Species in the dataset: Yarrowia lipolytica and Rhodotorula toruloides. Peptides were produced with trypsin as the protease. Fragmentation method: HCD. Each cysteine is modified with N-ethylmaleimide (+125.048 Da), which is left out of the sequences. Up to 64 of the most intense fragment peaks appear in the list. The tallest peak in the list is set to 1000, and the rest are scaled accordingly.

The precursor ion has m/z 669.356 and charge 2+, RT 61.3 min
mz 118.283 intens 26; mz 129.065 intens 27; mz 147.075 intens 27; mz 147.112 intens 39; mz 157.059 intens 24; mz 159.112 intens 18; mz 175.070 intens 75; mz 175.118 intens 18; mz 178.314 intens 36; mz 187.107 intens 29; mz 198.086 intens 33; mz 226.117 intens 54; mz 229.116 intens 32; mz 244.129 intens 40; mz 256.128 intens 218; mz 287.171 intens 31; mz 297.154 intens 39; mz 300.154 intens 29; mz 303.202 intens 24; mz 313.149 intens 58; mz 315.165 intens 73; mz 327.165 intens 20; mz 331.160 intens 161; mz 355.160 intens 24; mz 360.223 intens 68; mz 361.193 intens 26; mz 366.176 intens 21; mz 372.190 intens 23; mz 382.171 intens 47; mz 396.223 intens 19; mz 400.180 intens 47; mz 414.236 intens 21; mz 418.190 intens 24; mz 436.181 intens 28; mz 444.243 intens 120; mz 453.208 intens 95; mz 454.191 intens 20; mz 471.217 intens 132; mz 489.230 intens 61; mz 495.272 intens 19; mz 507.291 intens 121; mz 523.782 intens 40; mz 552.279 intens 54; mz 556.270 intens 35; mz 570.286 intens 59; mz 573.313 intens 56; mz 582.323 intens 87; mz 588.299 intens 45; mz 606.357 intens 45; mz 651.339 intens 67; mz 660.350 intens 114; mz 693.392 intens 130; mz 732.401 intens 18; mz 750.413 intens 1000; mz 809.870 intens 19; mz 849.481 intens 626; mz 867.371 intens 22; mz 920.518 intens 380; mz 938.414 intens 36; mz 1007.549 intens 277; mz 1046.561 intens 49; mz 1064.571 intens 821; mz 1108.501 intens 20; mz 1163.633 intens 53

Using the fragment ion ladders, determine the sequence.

Precursor: m/z 669.356; charge: 2+; neutral mass: 1336.697 Da.

y series, C-terminal residue first, counted from water plus a proton (19.018):
y1 147.112: +128.094 = K
y 303.202: +156.090 = possibly R, or G + V
y 360.223: +57.021 = G
y 507.291: +147.068 = F
y 606.357: +99.066 = V
y 693.392: +87.035 = S
y 750.413: +57.021 = G
y 849.481: +99.068 = V
y 920.518: +71.037 = A
y 1007.549: +87.031 = S
y 1064.571: +57.022 = G
y 1163.633: +99.062 = V
From: last y ion; to: whole peptide (MH+); difference: 174.07 = maybe S + S

Beginning at a proton (1.007), read the b ions from the N-terminus:
b2 175.070: +174.063 = maybe S + S
b 331.160: +156.090 = possibly R, or G + V
b 418.190: +87.030 = S
b 489.230: +71.040 = A
b 588.299: +99.069 = V

Putting the steps together: [174.063 Da]VGSAVGSVFG[156.090 Da]K. This is not a full sequence.

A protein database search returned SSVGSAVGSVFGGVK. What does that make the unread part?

174.063 Da is SS, whose residues add up to 174.064.
156.090 Da is GV, whose residues add up to 156.090.
Total: 1336.699 Da calculated, 1336.697 Da from the precursor.

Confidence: 0.99
Labelled peaks: 750.413 (y8), 1064.571 (y12), 849.481 (y9), 920.518 (y10), 1007.549 (y11), 256.128 (b3-H2O), 331.160 (b4), 471.217 (b6-H2O), 693.392 (y7), 507.291 (y5), 660.350 (parent-H2O++), 582.323 (y13++), 175.070 (b2), 315.165 (internal VGSA), 360.223 (y4), 489.230 (b6), 570.286 (b7-H2O), 313.149 (b4-H2O), 573.313 (y13-H2O++), 226.117 (internal SVG-H2O), 1163.633 (y13), 1046.561 (y12-H2O), 400.180 (b5-H2O), 588.299 (b7), 606.357 (y6), 523.782 (y12-H2O++), 244.129 (internal SVG), 147.112 (y1), 187.107 (internal SV), 147.075 (a2), 303.202 (y3), 157.059 (b2-H2O), 418.190 (b5), 495.272 (y11-H2O++), 159.112 (internal SV-CO), 732.401 (y8-H2O)